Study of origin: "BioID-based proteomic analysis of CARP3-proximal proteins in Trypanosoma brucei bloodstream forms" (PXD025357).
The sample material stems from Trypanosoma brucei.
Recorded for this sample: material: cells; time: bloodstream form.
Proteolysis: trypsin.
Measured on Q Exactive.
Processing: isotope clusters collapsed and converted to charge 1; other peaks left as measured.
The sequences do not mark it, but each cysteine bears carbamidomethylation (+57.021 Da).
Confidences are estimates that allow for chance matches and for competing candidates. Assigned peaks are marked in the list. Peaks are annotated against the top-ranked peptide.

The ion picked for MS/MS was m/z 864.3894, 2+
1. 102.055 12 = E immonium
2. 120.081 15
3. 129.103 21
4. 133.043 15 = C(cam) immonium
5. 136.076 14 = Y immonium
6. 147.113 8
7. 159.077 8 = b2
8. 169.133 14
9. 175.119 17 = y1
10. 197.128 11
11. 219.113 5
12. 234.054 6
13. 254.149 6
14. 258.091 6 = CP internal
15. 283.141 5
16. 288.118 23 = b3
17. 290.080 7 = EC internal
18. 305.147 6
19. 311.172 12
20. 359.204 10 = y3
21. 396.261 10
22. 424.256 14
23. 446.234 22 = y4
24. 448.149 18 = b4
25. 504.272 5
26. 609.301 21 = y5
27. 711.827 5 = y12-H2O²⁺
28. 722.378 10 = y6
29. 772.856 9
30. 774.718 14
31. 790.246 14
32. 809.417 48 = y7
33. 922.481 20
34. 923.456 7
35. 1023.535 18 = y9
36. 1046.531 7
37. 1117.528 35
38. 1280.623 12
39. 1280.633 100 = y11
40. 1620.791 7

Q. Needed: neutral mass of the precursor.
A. It is 1726.764 Da, since (m/z − 1.00728) × 2 gives that value.

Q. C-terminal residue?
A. Arginine (R)

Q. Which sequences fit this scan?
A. TGECPCTLSIYSPSR
Assignment confidence: near certain
Close rivals: none close